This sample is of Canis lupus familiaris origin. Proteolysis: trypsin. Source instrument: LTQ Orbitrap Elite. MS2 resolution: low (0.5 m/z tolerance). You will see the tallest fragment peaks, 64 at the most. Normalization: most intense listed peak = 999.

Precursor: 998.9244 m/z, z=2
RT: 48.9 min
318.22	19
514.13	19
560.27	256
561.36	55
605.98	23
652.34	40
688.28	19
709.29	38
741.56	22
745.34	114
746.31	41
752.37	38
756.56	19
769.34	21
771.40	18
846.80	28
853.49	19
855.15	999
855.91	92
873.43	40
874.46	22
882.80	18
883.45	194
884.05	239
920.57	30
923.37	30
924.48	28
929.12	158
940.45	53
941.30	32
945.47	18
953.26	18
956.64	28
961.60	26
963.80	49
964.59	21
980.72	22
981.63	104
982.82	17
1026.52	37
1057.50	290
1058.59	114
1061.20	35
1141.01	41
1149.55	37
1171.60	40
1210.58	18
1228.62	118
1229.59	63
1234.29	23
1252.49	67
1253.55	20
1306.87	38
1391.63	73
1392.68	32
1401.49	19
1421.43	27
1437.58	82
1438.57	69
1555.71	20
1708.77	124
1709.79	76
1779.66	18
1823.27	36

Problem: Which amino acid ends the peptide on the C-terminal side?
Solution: Arginine [R].

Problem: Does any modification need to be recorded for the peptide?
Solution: Modified: yes (carbamidomethylation on the N-terminus, carbamidomethylation on C1 and carbamidomethylation on C15).

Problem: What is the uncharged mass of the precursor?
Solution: M = (m/z − 1.00728) × 2 = 1995.834 Da.

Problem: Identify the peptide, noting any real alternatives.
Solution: [Carbamidomethyl]-C[Carbamidomethyl]APGYYGNPSQGQPC[Carbamidomethyl]QR
Assignment confidence: probable, 90%
Alternative assignments: none

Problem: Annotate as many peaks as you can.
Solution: y4 = 560.27 | y4 isotope = 561.36 | y5 = 688.28 | y6 = 745.34 | y6 isotope = 746.31 | b6 = 769.34 | y15++ = 855.15 | y7 = 873.43 | y7 isotope = 874.46 | b8-NH3 = 923.37 | b8 = 940.45 | b8 isotope = 941.30 | y9 = 1057.50 | y9 isotope = 1058.59 | y10 = 1171.60 | y11-H2O = 1210.58 | y11 = 1228.62 | y11 isotope = 1229.59 | b11 = 1252.49 | b11 isotope = 1253.55 | y12 = 1391.63 | y12 isotope = 1392.68 | b13 = 1437.58 | b13 isotope = 1438.57 | y15 = 1708.77 | y15 isotope = 1709.79

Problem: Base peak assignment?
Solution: m/z 855.15 = y15++; the last 15 residues (PGYYGNPSQGQPCQR), charge 2+.

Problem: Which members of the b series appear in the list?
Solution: b6, b8, b11 and b13.

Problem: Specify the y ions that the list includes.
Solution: y4, y5, y6, y7, y9, y10, y11, y12 and y15.

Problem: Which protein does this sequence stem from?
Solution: Basement membrane-specific heparan sulfate proteoglycan core protein (HSPG2, A0A8C0RAX9), residues 1188 to 1204 (other genes whose proteins hold it: 1).